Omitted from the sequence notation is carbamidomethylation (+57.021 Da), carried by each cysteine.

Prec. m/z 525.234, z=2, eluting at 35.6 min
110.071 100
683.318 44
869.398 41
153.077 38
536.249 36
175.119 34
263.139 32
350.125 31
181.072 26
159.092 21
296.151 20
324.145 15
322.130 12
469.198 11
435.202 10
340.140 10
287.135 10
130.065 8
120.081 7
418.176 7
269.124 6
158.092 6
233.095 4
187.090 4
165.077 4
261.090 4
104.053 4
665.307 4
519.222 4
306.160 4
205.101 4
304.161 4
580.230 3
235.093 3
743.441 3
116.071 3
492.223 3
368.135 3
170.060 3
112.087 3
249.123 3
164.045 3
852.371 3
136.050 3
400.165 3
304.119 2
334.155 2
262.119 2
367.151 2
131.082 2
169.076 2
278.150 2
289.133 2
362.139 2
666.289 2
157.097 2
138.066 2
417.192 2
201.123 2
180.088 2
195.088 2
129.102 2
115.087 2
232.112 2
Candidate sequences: {"[+43.0058]-HWFTMER": "99%"}
Molecular formula: C47H64N14O12S
Bonds covered: 6 of 6
Protein match: V-type proton ATPase subunit S1 (ATP6AP1, Q15904)
Protein's organism: Homo sapiens
Measured neutral mass: 1048.453 Da
Order taken from the database: none
Peak labels:
* 104.053 = immonium M
* 110.071 = immonium H
* 112.087 = immonium R-NH3
* 120.081 = immonium F
* 153.077 = a1
* 158.092 = y1-NH3
* 159.092 = immonium W
* 175.119 = y1
* 181.072 = b1
* 205.101 = internal TM-CO
* 233.095 = internal TM
* 249.123 = internal FT
* 261.090 = internal ME
* 287.135 = y2-NH3
* 304.161 = y2
* 306.160 = internal WF-CO
* 334.155 = internal WF
* 362.139 = internal TME
* 367.151 = b2
* 417.192 = y3-H2O
* 418.176 = y3-NH3
* 435.202 = y3
* 519.222 = y4-NH3
* 536.249 = y4
* 665.307 = y5-H2O
* 666.289 = y5-NH3
* 683.318 = y5
* 852.371 = y6-NH3
* 869.398 = y6

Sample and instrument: The sample originates from Homo sapiens. Sample details: clinical group: histologically normal; time: adult; material: monocytes; extract: basic reversed-phase peptide fractionation; method: basic reversed-phase fractionation, LTQ Orbitrap Velos; fraction: 24. The protease here was trypsin. The peptide ions were fragmented by HCD.